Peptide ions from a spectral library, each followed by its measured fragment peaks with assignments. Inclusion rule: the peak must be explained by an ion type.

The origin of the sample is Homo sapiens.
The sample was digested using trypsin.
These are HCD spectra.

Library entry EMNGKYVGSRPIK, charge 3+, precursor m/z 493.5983
657.406	999 y(6),
487.929	768 prec-H2O+++ isotope,
487.594	740 prec-H2O+++,
552.832	488 y(10)++,
129.103	450 y(1)-H2O,
756.476	339 y(7),
609.852	329 y(11)++,
919.541	322 y(8),
233.096	306 a(2),
147.113	241 y(1),
136.076	222 immonium Y,
705.310	200 b(6)-H2O,
130.087	111 y(1)-NH3,
601.339	103 y(11)-NH3++,
640.386	100 y(6)-NH3,
186.124	92 internal-GK,
243.081	86 b(2)-H2O,
657.839	79 b(12)-H2O++,
524.316	74 y(9)++,
463.230	69 internal-NGKY,
329.207	66 y(6)++,
460.274	64 y(8)++,
301.163	44 internal-GSR
Chance of being right: 99%